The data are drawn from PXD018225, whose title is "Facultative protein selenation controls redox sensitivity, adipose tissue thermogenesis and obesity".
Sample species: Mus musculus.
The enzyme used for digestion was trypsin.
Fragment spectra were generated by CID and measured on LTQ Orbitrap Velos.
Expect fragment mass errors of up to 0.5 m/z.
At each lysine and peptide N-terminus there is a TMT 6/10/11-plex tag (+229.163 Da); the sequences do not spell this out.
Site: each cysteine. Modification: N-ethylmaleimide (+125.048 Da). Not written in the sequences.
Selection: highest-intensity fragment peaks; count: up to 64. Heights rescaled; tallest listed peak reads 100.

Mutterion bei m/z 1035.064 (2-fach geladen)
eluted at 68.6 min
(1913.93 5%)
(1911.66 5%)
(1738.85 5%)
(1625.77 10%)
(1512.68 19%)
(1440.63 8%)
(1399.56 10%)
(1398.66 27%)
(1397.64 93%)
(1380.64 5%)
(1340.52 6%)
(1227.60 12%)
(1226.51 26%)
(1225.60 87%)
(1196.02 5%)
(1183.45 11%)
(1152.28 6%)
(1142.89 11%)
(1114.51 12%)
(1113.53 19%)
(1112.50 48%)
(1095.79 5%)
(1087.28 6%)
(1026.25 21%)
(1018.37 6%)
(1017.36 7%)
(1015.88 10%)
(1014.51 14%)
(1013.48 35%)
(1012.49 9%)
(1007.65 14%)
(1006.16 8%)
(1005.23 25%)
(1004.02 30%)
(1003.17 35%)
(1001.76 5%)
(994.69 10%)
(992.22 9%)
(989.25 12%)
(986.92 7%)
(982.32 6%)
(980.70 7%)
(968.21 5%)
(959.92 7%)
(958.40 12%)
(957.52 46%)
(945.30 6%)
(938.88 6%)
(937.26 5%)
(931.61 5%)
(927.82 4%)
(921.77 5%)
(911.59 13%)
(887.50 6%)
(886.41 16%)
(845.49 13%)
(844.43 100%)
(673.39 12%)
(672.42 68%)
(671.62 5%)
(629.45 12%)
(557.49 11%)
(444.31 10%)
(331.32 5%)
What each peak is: b1 = 331.32; b2 = 444.31; b3 = 557.49; y5 = 629.45; b4 = 672.42; b4 isotope = 673.39; b6 = 844.43; b6 isotope = 845.49; y7 = 886.41; y7 isotope = 887.50; b7 = 957.52; b7 isotope = 958.40; prec-H2O²⁺ = 1026.25; y9 = 1112.50; y9 isotope = 1113.53; b9 = 1183.45; y10 = 1225.60; y10 isotope = 1226.51; y11 = 1340.52; y12-NH3 = 1380.64; y12 = 1397.64; y12 isotope = 1398.66; b11 = 1440.63; y13 = 1512.68; y14 = 1625.77; y15 = 1738.85
Match: TLLDGDLPEQENVLQR (near certain)
Elemental formula: C86[13C]4H150N23[15N]O31; Calculated mass: 2068.1003 Da; Cleavages seen: 9 of 15; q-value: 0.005; Protein's organism: Mus musculus; Observed mass: 2068.113 Da